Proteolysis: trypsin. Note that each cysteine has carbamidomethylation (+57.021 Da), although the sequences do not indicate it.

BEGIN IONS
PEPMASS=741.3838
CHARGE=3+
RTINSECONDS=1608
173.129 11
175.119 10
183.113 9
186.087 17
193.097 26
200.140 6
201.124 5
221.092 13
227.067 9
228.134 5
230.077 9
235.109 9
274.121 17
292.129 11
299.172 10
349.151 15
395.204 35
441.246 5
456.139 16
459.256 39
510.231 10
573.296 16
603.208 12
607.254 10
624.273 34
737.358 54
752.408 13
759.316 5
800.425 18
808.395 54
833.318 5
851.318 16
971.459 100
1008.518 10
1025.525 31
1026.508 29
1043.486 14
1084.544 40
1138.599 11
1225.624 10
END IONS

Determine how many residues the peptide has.
It contains 20 residues.

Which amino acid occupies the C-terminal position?
Arginine [R].

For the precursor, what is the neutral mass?
With 1.00728 as the proton mass, (m/z − 1.00728) × 3 = 2221.130 Da.

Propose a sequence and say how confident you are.
ICGNKPLGANILYAINDYGR
Est. probability: 99%
Lower-ranked matches: nothing close

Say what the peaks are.
175.12 = y1, 395.20 = y3, 510.23 = y4, 624.27 = y5, 737.36 = y6, 808.40 = y7, 971.46 = y8, 1084.54 = y9, 274.12 = b2, 1025.53 = b10, 1138.60 = b11, 607.25 = y5-NH3, 186.09 = internal AN, 193.10 = internal YG-CO, 200.14 = internal NI-CO, 221.09 = internal YG, 228.13 = internal NI, 230.08 = internal ND, 235.11 = internal YA, 299.17 = internal ANI